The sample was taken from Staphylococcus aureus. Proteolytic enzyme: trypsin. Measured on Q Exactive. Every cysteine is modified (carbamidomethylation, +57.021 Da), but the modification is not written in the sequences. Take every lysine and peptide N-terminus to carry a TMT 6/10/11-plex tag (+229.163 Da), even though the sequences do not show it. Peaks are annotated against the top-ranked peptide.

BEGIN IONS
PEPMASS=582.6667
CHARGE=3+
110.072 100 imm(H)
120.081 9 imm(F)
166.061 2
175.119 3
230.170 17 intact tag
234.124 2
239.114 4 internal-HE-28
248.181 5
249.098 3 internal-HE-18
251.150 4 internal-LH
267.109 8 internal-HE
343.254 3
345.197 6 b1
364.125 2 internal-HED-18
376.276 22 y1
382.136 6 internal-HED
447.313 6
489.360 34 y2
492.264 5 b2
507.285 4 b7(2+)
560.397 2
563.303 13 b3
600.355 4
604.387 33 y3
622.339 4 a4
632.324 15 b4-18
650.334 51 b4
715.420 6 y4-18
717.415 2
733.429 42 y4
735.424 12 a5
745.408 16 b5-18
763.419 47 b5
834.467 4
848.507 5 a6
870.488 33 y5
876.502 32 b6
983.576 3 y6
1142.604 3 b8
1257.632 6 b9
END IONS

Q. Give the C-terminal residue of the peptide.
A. K (lysine).

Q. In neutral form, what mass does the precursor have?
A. (m/z − 1.00728) × 3 = 1744.978 Da.

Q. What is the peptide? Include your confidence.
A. DFASLLHEDLK
Estimated confidence: 0.99

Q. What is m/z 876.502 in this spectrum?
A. mz=876.502; ion=b6; description=the first 6 residues (DFASLL), charge 1+

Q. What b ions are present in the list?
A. b1, b2, b3, b4, b5, b6, b7, b8 and b9.